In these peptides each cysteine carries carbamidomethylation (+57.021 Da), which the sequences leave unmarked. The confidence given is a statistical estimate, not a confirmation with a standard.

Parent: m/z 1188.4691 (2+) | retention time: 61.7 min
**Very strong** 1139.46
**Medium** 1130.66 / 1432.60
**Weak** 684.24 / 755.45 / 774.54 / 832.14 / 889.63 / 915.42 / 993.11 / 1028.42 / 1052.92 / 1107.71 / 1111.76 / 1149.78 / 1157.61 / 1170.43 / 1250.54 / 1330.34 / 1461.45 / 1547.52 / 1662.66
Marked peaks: 684.24 is y5, 915.42 is y7, 1028.42 is y8, 1157.61 is y9, 1432.60 is y11, 832.14 is y13++, 889.63 is y14++, 1461.45 is b11, 993.11 is b8-H3PO4, 1330.34 is b10-H2O, 1139.46 is precursor-H3PO4++
Proposed peptide: (+42.01)-MEES(+79.97)DDDFKELCASFFQR
Match probability: 99%
Molecular formula: C98H143N24O39PS2; Mass error: +4.8 ppm; Source protein: SLX4 structure-specific endonuclease subunit homolog (S. cerevisiae) (Slx4, E9Q0M1); Taxon: Mus musculus; Measured neutral mass: 2374.924 Da

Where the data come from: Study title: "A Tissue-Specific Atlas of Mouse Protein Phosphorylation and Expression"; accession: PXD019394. The sample was taken from Mus musculus. Protein digestion was performed with trypsin. Setup: LTQ Orbitrap, CID. MS2 resolution: low (0.5 m/z tolerance).